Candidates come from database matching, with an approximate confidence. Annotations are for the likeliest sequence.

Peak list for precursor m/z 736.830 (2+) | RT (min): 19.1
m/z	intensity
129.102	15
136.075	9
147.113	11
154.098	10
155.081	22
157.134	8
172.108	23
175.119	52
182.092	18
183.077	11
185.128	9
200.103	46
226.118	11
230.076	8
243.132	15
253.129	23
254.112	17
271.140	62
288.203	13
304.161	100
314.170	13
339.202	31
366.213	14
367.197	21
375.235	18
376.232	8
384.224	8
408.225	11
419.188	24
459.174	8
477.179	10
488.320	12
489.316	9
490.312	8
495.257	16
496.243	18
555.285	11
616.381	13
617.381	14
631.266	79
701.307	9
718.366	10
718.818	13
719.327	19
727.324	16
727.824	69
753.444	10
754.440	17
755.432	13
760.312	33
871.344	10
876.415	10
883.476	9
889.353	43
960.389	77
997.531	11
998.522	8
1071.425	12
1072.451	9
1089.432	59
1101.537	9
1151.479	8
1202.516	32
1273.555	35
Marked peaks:
- y1+, 175.119
- y2+, 304.161
- y3+, 419.188
- y5+, 631.266
- y6+, 760.312
- y7+, 889.353
- y8+, 960.389
- y9+, 1089.432
- y10+, 1202.516
- y11+, 1273.555
- b2+, 200.103
- b3+, 271.140
- b4+, 384.224
- y7-H2O+, 871.344
- y9-H2O+, 1071.425
- b2-H2O+, 182.092
- b2-NH3+, 183.077
- b3-H2O+, 253.129
- b3-NH3+, 254.112
- b4-H2O+, 366.213
- b4-NH3+, 367.197
- b5-H2O+, 495.257
- b5-NH3+, 496.243
- b11-H2O+, 1151.479
- a2+, 172.108
- p-H2O++, 727.824
- AL-CO internal, 157.134
- AL internal, 185.128
- LE internal, 243.132
- ALE internal, 314.170
- EAEE internal, 459.174
Assignment: QAALEAEEPDDER (0.99)
Modifications: none | Elemental formula: C59H93N17O27 | Calculated mass: 1471.6427 Da | Matched intensity: 70% | Bonds covered: 10 of 12 | Taxon: Homo sapiens | Measured neutral mass: 1471.645 Da

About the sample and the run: Source organism: Homo sapiens. The sample: strain: HBMEC (human brain microvascular endothelial cells). Proteolysis was carried out with trypsin. Peptides were fragmented with HCD and the spectra were recorded on Q Exactive HF.